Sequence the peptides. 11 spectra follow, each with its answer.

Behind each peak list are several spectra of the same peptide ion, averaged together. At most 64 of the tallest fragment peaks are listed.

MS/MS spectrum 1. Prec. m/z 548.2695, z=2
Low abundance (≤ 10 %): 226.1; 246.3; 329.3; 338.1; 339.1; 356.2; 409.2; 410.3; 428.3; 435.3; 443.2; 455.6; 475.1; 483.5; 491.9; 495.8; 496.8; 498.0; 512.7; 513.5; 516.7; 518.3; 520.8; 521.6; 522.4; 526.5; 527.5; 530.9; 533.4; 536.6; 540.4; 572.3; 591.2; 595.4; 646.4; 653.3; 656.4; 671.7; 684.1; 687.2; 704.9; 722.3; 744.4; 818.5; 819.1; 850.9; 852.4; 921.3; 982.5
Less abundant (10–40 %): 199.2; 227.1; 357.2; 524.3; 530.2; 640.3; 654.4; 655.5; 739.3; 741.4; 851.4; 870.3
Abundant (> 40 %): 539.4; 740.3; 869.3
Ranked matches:
* LLESEDYAR (0.99)
Fragment assignments: y3 +YAR 409.2 | y4 +D 524.3 | y5 +E 653.3 | y6 +S 740.3 | y7 +E 869.3 | y8 +L 982.5 | b2 +LL 227.1 | b3 +E 356.2 | b4 +S 443.2 | b5 +E 572.3 | y6-H2O 722.3 | y7-H2O 851.4 | b3-H2O 338.1 | a2 199.2 | precursor-H2O 2+ 539.4 | y6 isotope 741.4 | y7 isotope 870.3

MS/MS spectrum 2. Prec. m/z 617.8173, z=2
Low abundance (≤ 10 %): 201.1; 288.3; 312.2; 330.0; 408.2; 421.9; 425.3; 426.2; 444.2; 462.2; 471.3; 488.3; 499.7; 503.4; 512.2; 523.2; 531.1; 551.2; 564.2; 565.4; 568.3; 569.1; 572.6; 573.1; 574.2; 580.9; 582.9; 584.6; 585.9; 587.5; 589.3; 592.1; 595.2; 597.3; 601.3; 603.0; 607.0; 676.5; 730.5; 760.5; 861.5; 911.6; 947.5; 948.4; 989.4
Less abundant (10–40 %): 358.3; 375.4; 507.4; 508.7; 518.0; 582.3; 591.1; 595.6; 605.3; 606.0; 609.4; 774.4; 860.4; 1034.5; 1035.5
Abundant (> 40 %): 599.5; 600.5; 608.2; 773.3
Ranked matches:
* SISSSPSTIEAR (0.99)
Fragment assignments: y4 488.3 | y5 +T 589.3 | y6 +S 676.5 | y7 +P 773.3 | y9 +SS 947.5 | y10 +S 1034.5 | y10 2+ 518.0 | b2 +SI 201.1 | b5 +SSS 462.2 | b10 989.4 | y4-NH3 471.3 | y10-H2O 2+ 508.7 | y11-H2O 2+ 565.4 | b5-H2O 444.2 | y8 or b9 860.4 | y7 isotope 774.4 | y9 isotope 948.4 | y10 isotope 1035.5

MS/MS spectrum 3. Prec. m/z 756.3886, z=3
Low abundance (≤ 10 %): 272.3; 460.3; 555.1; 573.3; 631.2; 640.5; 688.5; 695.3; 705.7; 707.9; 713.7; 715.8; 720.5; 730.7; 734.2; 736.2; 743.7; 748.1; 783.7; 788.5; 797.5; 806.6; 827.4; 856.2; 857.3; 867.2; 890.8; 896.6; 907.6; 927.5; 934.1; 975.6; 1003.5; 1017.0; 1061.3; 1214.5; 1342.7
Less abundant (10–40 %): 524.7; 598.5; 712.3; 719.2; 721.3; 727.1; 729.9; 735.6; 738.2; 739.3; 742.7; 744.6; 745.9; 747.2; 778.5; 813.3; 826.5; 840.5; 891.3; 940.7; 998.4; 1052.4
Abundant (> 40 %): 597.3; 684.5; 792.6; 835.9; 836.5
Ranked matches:
* QDSSAAAIEELVQQISPDLPR (0.90)
Fragment assignments: y2 +PR 272.3 | y5 +PDL 597.3 | y6 +S 684.5 | y7 +I 797.5 | b7 631.2 | b8 +I 744.6 | b12 1214.5 | b13 +Q 1342.7 | b14 2+ +Q 736.2 | b15 2+ +I 792.6 | b16 2+ +S 835.9 | b19 2+ +PDL 998.4 | y8-H2O 907.6 | y20-H2O 2+ 1061.3 | b14-H2O 2+ 727.1 | b15-H2O 2+ 783.7

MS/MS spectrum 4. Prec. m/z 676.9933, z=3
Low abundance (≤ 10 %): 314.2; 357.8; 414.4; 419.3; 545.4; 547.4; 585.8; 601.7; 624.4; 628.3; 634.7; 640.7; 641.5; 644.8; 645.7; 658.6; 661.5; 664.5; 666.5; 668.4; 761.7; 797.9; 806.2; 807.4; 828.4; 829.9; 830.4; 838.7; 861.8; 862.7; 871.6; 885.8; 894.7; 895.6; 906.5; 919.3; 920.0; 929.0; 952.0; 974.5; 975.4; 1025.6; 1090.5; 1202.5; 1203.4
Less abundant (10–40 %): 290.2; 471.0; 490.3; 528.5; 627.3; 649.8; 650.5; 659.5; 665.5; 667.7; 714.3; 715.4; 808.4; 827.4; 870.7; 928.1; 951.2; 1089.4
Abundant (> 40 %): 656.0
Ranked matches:
* KLENM(ox)NLDDILSHAEDR (0.99)
Fragment assignments: y2 +DR 290.2 | y3 +E 419.3 | y4 +A 490.3 | y5 +H 627.3 | y6 +S 714.3 | y6 2+ 357.8 | y7 +L 827.4 | y8 2+ +I 471.0 | y9 2+ +D 528.5 | y10 2+ +D 585.8 | y14 2+ 829.9 | y15 2+ +E 894.7 | y16 2+ +L 951.2 | b8 974.5 | b9 +D 1089.4 | b9 2+ 545.4 | b10 +I 1202.5 | b15 2+ 870.7 | b16 2+ +D 928.1 | b11-NH3 2+ or b11-H2O 2+ 649.8 | y5 isotope 628.3 | y6 isotope 715.4 | y7 isotope 828.4 | b8 isotope 975.4 | b9 isotope 1090.5 | b10 isotope 1203.4

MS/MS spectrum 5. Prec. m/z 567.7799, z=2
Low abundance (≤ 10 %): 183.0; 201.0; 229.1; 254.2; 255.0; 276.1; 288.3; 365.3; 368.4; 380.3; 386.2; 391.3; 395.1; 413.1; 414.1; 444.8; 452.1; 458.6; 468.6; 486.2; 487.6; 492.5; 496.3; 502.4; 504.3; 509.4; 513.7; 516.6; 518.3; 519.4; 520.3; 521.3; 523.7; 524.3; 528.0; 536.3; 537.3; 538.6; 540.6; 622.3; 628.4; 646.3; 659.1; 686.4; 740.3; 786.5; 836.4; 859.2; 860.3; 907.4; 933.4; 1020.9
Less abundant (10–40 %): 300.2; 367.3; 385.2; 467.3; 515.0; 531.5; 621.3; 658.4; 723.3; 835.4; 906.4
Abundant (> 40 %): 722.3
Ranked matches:
* LDAITTEDEK (0.99)
Fragment assignments: y2 +EK 276.1 | y3 +D 391.3 | y5 +TE 621.3 | y6 +T 722.3 | y7 +I 835.4 | y8 +A 906.4 | b2 +LD 229.1 | b3 +A 300.2 | b4 +I 413.1 | b5-H2O 496.3 | a4 385.2 | b4 isotope 414.1 | y5 isotope 622.3 | y6 isotope 723.3 | y7 isotope 836.4 | y8 isotope 907.4

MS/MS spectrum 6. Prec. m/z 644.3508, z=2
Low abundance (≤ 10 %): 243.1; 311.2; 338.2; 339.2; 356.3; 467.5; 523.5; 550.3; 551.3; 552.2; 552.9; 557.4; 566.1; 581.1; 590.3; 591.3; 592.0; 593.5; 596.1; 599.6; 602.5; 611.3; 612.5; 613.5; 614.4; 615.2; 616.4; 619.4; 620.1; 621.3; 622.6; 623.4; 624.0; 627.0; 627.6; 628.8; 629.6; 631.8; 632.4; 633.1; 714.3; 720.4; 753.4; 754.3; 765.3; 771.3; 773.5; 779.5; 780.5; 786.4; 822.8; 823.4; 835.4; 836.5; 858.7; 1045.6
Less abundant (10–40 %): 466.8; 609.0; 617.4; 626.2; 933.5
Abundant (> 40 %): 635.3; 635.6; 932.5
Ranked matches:
* QNIPDYPTIVK (0.99)
Fragment assignments: y5 557.4 | y6 +Y 720.4 | y7 +D 835.4 | y8 +P 932.5 | y8 2+ 466.8 | y9 +I 1045.6 | b2 +QN 243.1 | b3 +I 356.3 | b3-H2O 338.2 | b3-NH3 339.2 | b5-H2O 550.3 | b6-NH3 714.3 | precursor-H2O 2+ 635.3 | y8 isotope 933.5

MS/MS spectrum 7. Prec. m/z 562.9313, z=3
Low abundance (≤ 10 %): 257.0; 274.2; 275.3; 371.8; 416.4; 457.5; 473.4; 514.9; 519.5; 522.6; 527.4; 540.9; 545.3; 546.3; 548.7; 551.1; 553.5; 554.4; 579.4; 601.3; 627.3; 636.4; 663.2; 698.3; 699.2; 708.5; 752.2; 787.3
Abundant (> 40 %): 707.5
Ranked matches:
* LC(cam)PDKDESYYLQR (0.99)
Fragment assignments: y4 579.4 | y11 2+ 707.5 | b2 +LC(cam) 274.2 | y11-H2O 2+ 698.3

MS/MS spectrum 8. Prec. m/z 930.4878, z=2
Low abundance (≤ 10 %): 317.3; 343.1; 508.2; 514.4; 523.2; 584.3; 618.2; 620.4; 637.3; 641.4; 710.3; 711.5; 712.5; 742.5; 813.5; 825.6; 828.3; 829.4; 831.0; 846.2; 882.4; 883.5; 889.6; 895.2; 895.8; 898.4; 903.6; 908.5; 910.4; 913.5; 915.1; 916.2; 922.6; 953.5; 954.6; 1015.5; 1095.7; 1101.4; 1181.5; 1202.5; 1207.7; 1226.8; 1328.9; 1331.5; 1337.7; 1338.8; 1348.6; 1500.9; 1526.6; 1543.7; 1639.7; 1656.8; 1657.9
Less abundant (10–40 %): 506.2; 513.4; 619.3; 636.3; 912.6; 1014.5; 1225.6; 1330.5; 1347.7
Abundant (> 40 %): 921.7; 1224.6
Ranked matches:
* QAC(cam)YLPISNATGAPVIGK (0.99)
Fragment assignments: y3 +IGK 317.3 | y5 +PV 513.4 | y6 +A 584.3 | y7 +G 641.4 | y8 +T 742.5 | y9 +A 813.5 | y11 +SN 1014.5 | y13 +PI 1224.6 | y14 +L 1337.7 | y15 +Y 1500.9 | y16 2+ +C(cam) 831.0 | b4 523.2 | b5 +L 636.3 | b13 1347.7 | b15 +PV 1543.7 | b16 +I 1656.8 | y13-NH3 1207.7 | b3-NH3 343.1 | b4-NH3 506.2 | b5-H2O 618.2 | b5-NH3 619.3 | b7-H2O 828.3 | b7-NH3 829.4 | b10-NH3 1101.4 | b11-NH3 1202.5 | b13-NH3 1330.5 | b15-NH3 1526.6 | b16-NH3 1639.7 | precursor-H2O 2+ 921.7 | y5 isotope 514.4 | b5-NH3 isotope 620.4 | b5 isotope 637.3 | y11 isotope 1015.5 | y13 isotope 1225.6 | b13-NH3 isotope 1331.5 | y14 isotope 1338.8 | b13 isotope 1348.6 | b16 isotope 1657.9

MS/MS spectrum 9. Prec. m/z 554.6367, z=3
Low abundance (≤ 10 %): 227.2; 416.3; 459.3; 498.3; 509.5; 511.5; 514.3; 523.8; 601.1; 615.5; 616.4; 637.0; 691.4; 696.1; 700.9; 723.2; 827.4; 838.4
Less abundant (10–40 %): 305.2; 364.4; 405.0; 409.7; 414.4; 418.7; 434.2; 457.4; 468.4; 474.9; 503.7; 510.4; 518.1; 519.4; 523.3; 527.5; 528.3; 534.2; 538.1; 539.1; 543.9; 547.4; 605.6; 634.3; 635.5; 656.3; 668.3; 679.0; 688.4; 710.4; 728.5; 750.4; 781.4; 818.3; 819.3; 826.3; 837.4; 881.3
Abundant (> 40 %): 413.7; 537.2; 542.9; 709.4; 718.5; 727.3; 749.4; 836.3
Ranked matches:
* LLSTLQAVSDSIESAK (0.99)
Fragment assignments: y3 +SAK 305.2 | y4 +E 434.2 | y6 +SI 634.3 | y8 +SD 836.3 | y8 2+ 418.7 | y9 2+ +V 468.4 | y10 2+ +A 503.7 | y14 2+ 718.5 | b5 528.3 | b6 +Q 656.3 | b7 +A 727.3 | b8 +V 826.3 | b8 2+ 413.7 | b9 2+ +S 457.4 | b7-H2O or y14-H2O 2+ 709.4 | y7 or b15-H2O 2+ 749.4 | b8 isotope 827.4 | y8 isotope 837.4

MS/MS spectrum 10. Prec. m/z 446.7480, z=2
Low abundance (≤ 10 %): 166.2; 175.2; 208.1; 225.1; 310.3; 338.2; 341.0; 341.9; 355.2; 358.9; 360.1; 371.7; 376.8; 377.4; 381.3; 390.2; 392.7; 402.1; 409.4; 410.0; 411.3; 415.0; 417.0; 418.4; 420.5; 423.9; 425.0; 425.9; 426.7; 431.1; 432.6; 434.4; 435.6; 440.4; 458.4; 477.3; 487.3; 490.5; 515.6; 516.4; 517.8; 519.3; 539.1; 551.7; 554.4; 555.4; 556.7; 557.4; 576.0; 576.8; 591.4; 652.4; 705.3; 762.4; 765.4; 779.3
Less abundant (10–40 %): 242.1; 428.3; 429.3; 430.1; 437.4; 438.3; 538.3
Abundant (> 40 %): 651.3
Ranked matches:
* IQLEAYR (0.99)
Fragment assignments: y5 651.3 | y6 +Q 779.3 | y6 2+ 390.2 | b2 +IQ 242.1 | b3 +L 355.2 | b2-NH3 225.1 | y4 or b5-NH3 538.3 | y5 isotope 652.4

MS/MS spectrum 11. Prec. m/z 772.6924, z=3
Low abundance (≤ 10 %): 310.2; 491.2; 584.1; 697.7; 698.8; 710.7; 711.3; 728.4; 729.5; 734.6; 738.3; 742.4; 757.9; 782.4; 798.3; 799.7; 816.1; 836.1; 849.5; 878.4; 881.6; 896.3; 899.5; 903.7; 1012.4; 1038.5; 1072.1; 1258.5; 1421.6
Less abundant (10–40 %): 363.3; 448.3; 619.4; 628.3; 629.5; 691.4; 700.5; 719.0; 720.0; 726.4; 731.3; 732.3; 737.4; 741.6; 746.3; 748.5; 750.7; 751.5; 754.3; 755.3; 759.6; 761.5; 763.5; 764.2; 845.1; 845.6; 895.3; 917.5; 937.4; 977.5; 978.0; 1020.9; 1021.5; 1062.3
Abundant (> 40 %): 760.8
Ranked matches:
* LVGSDGVSTTPDEYFEQQSTR (0.90)
Fragment assignments: y3 +STR 363.3 | y4 +Q 491.2 | y5 +Q 619.4 | y5 2+ 310.2 | y6 +E 748.5 | y7 +F 895.3 | y7 2+ 448.3 | y11 2+ 700.5 | y12 2+ +T 750.7 | y14 2+ +ST 845.1 | b7 628.3 | b10 +STT 917.5 | b13 +PDE 1258.5 | b14 +Y 1421.6 | b14 2+ 711.3 | b16 2+ +FE 849.5 | b18 2+ +QQ 977.5 | b19 2+ +S 1020.9 | y6-NH3 731.3 | y7-NH3 878.4 | y11-H2O 2+ 691.4 | y14-H2O 2+ 836.1 | b9-H2O 798.3 | b10-H2O 899.5 | y7 isotope 896.3

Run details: The sample derives from Schizosaccharomyces pombe. Fragmentation was done with CID. MS2 resolution: low (0.5 m/z tolerance).